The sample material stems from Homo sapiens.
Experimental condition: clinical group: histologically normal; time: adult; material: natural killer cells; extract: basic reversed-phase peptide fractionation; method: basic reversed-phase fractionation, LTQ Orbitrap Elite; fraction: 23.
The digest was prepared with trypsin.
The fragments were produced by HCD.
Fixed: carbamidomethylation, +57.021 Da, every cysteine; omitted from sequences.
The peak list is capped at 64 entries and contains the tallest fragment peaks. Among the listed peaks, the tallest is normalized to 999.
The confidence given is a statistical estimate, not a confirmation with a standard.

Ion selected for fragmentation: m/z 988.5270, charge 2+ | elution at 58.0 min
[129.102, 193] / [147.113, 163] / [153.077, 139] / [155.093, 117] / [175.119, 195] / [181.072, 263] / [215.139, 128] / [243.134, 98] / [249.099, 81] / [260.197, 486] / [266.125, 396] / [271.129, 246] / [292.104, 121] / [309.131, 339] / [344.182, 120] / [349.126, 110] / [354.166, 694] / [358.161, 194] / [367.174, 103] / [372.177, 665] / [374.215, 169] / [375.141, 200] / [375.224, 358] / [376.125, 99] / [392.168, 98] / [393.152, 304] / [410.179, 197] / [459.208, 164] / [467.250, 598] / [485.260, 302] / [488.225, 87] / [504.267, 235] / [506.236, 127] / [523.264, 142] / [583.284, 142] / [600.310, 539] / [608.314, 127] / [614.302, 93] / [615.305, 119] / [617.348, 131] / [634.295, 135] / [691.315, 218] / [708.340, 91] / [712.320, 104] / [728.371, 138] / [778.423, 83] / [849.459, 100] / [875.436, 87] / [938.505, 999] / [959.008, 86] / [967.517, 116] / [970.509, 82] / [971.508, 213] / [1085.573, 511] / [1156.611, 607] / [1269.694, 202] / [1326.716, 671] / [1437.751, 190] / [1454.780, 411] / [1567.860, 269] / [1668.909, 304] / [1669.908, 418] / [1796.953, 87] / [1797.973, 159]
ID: (+42.01)-HQTLQGLAFPLQPEAQR
Probability: 0.99
Precursor mass error: +6.0 ppm; Bond coverage: 13 of 16; Precursor neutral mass: 1975.039 Da; Residues the ladder does not order: P10-L11, P13-E14, A15-Q16
Fragment matches: 175.119 is y1+, 374.215 is y3+, 583.284 is y5-NH3+, 600.310 is y5+, 728.371 is y6+, 938.505 is y8+, 1085.573 is y9+, 1156.611 is y10+, 1269.694 is y11+, 1326.716 is y12+, 1437.751 is y13-NH3+, 1454.780 is y13+, 1567.860 is y14+, 1668.909 is y15+, 1669.908 is y15+ 13C, 1796.953 is y16+